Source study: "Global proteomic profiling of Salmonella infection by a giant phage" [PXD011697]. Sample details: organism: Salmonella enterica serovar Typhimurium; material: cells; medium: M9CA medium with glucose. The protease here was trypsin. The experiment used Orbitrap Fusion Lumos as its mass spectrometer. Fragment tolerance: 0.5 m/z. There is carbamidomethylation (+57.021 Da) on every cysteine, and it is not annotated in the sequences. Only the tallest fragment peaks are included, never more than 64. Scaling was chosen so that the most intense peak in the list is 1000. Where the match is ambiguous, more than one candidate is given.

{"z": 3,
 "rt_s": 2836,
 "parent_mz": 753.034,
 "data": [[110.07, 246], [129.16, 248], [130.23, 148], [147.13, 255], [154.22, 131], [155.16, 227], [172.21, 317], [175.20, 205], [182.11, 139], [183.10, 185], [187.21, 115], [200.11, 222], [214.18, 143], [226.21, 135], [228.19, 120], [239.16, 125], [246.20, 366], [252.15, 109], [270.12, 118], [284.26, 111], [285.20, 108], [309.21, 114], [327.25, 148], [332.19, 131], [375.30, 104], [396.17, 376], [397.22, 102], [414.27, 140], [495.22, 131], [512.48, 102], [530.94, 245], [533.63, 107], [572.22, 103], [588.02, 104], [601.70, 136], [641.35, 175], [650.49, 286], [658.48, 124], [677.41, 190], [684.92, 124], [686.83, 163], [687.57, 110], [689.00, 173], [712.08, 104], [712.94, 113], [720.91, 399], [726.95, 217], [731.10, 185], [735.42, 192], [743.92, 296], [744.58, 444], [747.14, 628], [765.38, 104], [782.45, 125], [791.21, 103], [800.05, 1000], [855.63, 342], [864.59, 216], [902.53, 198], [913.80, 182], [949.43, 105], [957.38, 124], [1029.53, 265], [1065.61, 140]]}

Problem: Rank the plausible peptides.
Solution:
#1 QASGSVEPEGIHYHDKFEVK - confident, 99%

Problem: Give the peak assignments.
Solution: 110.07 [imm H] | 129.16 [y1-H2O] | 147.13 [y1] | 172.21 [a2] | 182.11 [b2-H2O] | 183.10 [b2-NH3] | 200.11 [b2] | 228.19 [y2-H2O] | 246.20 [y2] | 270.12 [b3-NH3] | 375.30 [y3] | 641.35 [b7-H2O] | 650.49 [y5] | 658.48 [y10 2+] | 686.83 [y11 2+ or y18 3+] | 765.38 [y6] | 800.05 [y13 2+] | 855.63 [y14-H2O 2+] | 864.59 [y14 2+] | 902.53 [y7] | 1029.53 [y18 2+] | 1065.61 [y8]

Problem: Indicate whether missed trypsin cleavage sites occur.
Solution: Total missed: 1 (after K16).

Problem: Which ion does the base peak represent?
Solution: m/z 800.05: y13 2+, the last 13 residues (PEGIHYHDKFEVK), charge 2+.

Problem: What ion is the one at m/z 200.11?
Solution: The peak at m/z 200.11 is b2: the first 2 residues (QA), charge 1+.

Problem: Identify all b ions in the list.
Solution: b2.